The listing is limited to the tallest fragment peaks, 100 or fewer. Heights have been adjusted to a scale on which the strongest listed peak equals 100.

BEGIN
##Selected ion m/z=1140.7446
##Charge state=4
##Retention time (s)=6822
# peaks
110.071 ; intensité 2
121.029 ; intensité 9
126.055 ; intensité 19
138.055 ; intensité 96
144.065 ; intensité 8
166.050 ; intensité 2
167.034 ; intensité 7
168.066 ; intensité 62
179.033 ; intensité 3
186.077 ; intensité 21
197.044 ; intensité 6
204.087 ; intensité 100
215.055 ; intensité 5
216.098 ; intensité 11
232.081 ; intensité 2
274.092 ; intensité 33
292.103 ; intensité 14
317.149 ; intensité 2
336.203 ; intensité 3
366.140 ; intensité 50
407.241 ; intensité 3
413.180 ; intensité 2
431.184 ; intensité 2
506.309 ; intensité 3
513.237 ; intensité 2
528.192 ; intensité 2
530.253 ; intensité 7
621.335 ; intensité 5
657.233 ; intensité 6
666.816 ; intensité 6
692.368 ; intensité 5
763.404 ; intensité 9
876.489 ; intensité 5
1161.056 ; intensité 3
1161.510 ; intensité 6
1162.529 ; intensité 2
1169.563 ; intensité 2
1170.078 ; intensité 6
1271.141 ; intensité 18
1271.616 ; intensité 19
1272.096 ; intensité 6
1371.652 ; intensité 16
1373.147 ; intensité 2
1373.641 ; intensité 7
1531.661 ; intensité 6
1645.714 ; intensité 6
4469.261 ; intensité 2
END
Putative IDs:
1. VVHAVDAALTAFNAQSNGSYFR plus an N-glycan near 2222 Da; its composition is open (0.90)
Assigned peaks: 110.07 [imm(H)], 138.06 [HexNAc fragment], 144.07 [HexNAc fragment], 168.07 [HexNAc-2H2O], 186.08 [HexNAc-H2O], 204.09 [HexNAc], 216.10 [QS internal], 274.09 [NeuAc-H2O], 292.10 [NeuAc], 336.20 [b3], 366.14 [HexHexNAc], 407.24 [b4], 506.31 [b5], 528.19 [Hex2HexNAc], 621.34 [b6], 657.23 [HexHexNAcNeuAc], 692.37 [b7], 763.40 [b8], 876.49 [b9], 1169.56 [Y0²⁺], 1271.14 [Y1²⁺]

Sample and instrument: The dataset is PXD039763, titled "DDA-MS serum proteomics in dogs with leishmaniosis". Source organism: Canis lupus familiaris. The sample: material: serum; extract: SCX elution 100 mM NH4HCO3. Proteolysis: trypsin. Instrument of acquisition: Q Exactive.